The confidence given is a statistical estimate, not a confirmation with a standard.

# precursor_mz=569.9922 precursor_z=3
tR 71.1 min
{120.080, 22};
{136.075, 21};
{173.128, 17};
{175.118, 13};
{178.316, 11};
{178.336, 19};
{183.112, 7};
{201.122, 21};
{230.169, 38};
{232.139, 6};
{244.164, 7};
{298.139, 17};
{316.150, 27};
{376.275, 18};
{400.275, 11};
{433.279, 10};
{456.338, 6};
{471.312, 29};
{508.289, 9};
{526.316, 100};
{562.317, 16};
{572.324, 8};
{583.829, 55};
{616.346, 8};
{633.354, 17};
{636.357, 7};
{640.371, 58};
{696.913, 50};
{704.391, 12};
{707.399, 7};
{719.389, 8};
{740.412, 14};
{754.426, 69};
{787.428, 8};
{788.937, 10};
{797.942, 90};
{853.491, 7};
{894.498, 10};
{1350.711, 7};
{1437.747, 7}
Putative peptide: LSDLLDWK[+229.1629]YLGR 99%
Molecular formula: C77[13C]4H127N18[15N]O21
Calculated monoisotopic mass: 1706.9558 Da
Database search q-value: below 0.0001
Protein match: Glycogen [starch] synthase, muscle (GYS1, P13807)
Residues: 592-603
Species: Homo sapiens
Measured neutral mass: 1706.955 Da
Annotation: 526.316: y6++, 797.942: y11++, 754.426: y10++, 640.371: y8++, 583.829: y7++, 696.913: y9++, 230.169: intact tag, 316.150: b3, 201.122: b2, 136.075: Imm-Y, 173.128: a2, 298.139: b3-H2O, 175.118: y1, 433.279: y5++, 788.937: y11-H2O++, 508.289: y4, 183.112: b2-H2O, 232.139: y2

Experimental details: The sample was obtained from Homo sapiens. The sample: material: cultured cells. Protease used: trypsin. The fragmentation method was HCD, and the measurements were made on Orbitrap Fusion Lumos.